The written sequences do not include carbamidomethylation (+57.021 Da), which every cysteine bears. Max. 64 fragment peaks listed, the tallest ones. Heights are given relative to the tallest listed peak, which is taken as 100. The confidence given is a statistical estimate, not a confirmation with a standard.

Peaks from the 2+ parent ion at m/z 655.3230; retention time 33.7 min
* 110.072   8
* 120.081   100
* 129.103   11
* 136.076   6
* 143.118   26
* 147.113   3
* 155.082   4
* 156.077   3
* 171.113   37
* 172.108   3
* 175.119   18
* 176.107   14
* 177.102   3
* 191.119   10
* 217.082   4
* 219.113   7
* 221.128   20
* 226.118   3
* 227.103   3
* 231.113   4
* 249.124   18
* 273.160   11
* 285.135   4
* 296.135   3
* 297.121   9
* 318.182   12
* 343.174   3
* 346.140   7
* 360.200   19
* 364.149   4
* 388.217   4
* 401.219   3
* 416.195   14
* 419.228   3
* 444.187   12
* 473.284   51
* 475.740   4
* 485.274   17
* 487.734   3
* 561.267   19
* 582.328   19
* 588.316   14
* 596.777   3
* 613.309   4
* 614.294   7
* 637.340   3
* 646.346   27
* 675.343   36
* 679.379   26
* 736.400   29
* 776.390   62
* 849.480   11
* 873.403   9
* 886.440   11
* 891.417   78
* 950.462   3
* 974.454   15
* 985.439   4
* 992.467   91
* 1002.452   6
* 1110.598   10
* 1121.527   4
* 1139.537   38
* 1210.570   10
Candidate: VAFTN(deam)TSDLGQR - 99%
Mods: deamidation on N5
Calculated monoisotopic mass: 1308.6310 Da
Error: +0.3 ppm
Neutral mass: 1308.631 Da
Order taken from the database: G10-Q11
Ions assigned:
ion	m/z
y1	175.12
y3	360.20
y4	473.28
y5	588.32
y6	675.34
y7	776.39
y8	891.42
y9	992.47
y10	1139.54
y11	1210.57
b2	171.11
b3	318.18
b4	419.23
y3-17	343.17
y8-18	873.40
y9-18	974.45
y9-18(2+)	487.73
y10-18	1121.53
y10-18(2+)	561.27
b4-18	401.22
a2	143.12
int AF-28	191.12
int TN(deam)	217.08
int AF	219.11
int FT-28	221.13
int FT-18	231.11
int FT	249.12
int FTN(deam)-18	346.14
int FTN(deam)	364.15
immonium F	120.08

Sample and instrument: The sample was prepared from Homo sapiens. Fragmentation technique: HCD.